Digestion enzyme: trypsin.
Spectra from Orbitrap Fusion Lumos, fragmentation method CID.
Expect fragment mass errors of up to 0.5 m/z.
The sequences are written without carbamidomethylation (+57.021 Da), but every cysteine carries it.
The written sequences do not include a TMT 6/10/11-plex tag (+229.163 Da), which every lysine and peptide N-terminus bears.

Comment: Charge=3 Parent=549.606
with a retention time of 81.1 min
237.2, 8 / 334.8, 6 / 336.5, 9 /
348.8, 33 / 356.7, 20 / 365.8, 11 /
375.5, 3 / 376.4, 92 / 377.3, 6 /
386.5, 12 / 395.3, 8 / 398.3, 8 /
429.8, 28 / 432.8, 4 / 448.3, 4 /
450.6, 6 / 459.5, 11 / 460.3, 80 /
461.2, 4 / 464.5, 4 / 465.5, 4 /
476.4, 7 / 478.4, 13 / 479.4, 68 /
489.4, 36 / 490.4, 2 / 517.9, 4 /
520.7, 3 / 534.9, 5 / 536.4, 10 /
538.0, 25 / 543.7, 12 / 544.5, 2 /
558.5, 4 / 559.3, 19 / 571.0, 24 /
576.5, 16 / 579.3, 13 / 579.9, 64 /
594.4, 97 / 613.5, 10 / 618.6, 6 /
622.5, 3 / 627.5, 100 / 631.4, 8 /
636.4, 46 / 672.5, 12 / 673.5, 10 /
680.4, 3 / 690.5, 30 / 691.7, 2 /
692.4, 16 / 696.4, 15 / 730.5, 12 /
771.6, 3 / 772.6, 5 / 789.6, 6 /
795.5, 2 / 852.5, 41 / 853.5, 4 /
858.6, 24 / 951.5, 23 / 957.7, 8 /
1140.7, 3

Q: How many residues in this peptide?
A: Length: 11 residues.

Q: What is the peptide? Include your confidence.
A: DDVHVCIMCLR - almost certain

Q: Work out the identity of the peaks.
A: 348.8 b4^2, 398.3 b5^2, 448.3 y3, 460.3 b2, 461.2 b2+i, 476.4 y7^2, 478.4 b6^2, 534.9 b7^2, 543.7 p-18^3, 559.3 b3, 579.3 y4, 594.4 y9^2, 680.4 b9^2, 692.4 y5, 696.4 b4, 795.5 b5, 852.5 y6, 853.5 y6+i, 951.5 y7

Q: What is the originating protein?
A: Formin-like protein 1 (FMNL1, O95466), residues 225 to 235; the same sequence is also encoded elsewhere (other genes: 1).